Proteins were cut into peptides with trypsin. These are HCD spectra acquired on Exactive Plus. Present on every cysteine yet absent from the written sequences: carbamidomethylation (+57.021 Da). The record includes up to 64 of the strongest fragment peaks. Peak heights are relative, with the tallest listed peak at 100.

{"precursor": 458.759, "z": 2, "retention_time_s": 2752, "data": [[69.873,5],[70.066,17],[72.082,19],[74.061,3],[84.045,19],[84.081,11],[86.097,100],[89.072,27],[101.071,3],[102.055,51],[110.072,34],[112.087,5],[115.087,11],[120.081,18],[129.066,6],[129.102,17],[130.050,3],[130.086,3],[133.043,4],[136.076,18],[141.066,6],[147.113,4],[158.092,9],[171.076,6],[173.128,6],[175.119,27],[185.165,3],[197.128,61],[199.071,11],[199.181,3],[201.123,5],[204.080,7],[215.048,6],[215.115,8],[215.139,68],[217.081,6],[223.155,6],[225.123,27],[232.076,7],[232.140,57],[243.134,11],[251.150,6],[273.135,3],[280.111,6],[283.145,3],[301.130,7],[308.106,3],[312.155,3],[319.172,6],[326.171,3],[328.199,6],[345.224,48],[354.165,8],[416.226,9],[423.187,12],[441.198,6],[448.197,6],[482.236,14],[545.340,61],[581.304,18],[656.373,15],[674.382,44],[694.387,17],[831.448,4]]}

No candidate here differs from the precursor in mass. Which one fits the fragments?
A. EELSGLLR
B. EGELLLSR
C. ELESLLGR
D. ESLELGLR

The peptide is ELESLLGR (C).

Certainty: very strong
Identified fragments:
86.097 imm. L/I
215.139 a2
545.340 y5
232.140 y2
102.055 a1
345.224 y3
674.382 y6
225.123 b2-H2O
175.119 y1
84.045 imm. E-H2O
656.373 y6-H2O
199.071 int. ES-H2O
243.134 b2
158.092 y1-NH3
215.115 y2-NH3
354.165 b3-H2O
441.198 b4-H2O
328.199 y3-NH3
173.128 int. SL-CO
217.081 int. ES
112.087 imm. R-NH3
201.123 int. SL
Probable co-eluting peptide: ACFYHLVYSGR, charge 3, m/z 458.22; its peaks: b2 232.076, y3 319.172, y4 482.236, y5 581.304, y6 694.387, y7 831.448